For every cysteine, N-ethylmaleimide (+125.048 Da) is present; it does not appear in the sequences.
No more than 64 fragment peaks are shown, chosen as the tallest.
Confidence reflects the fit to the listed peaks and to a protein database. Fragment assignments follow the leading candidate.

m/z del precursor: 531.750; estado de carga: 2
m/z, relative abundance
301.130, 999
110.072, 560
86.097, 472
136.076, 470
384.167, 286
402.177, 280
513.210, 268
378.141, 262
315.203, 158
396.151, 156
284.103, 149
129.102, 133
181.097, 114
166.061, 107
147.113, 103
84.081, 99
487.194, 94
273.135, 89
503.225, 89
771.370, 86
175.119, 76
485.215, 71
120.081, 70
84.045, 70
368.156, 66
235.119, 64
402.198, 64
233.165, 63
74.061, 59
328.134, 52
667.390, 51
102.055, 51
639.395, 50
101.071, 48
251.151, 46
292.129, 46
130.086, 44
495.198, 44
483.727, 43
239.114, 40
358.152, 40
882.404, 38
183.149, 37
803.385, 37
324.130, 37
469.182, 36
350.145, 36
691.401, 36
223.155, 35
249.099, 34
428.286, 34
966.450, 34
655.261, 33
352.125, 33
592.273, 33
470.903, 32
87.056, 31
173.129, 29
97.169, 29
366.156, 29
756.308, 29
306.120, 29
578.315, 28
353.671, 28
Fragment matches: y1 +K at 147.113, y3 +PA at 315.203, y4 +I at 428.286, y6 +CD at 771.370, b2 +YQ at 292.129, y1-H2O at 129.102, y1-NH3 at 130.086, y7-NH3 at 882.404, Imm-Q-NH3 at 84.045, Imm-K-NH3 at 84.081, Imm-L/I at 86.097, Imm-Q at 101.071, Imm-Y at 136.076
Interpretation: YQCDIPAK
Reliability: fairly high, 90%
Alternative assignments: none in contention
Modified residues: only the fixed ones | Elemental formula: C47H71N11O15S | Explained intensity: 26% | Bonds covered: 4 of 7 | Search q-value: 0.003 | Protein match: Metastasis-associated protein MTA3 (MTA1-like, A0A0B4KG70) | Organism: Drosophila melanogaster

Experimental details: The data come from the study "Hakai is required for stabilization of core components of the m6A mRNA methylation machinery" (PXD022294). Sample: Drosophila melanogaster. Experimental condition: strain: S2R+; material: cells; genotype: control knockdown (lacZ dsRNA). Cleaved with trypsin. Mass spectrometer Q Exactive Plus, fragmentation HCD.